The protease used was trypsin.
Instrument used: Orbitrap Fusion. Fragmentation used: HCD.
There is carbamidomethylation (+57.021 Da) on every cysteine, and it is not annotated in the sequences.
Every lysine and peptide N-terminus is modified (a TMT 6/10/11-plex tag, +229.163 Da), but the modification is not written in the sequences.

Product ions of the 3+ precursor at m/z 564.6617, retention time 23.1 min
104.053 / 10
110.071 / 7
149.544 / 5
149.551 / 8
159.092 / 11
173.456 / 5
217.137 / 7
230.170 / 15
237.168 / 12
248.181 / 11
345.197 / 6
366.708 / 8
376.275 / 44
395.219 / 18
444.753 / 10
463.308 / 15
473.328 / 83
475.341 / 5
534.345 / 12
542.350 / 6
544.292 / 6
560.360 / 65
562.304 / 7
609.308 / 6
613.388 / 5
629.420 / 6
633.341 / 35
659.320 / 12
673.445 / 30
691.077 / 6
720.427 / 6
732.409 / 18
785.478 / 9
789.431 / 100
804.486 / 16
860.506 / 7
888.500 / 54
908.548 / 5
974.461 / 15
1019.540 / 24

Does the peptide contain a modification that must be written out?
No, there is none to report.

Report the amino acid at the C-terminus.
Residue: lysine (K).

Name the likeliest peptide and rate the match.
{"SGSTAVGVMISPK": 0.99}

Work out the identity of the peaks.
789.43 -> b7, 473.33 -> y2, 560.36 -> y3, 888.50 -> b8, 376.28 -> y1, 633.34 -> b5, 673.45 -> y4, 1019.54 -> b9, 732.41 -> b6, 804.49 -> y5, 230.17 -> cleaved tag, 237.17 -> y2++, 104.05 -> immonium M, 860.51 -> a8, 562.30 -> b4, 544.29 -> b4-H2O, 542.35 -> y3-H2O

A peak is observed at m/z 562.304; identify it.
What appears at m/z 562.304 is b4, namely the first 4 residues (SGST), charge 1+.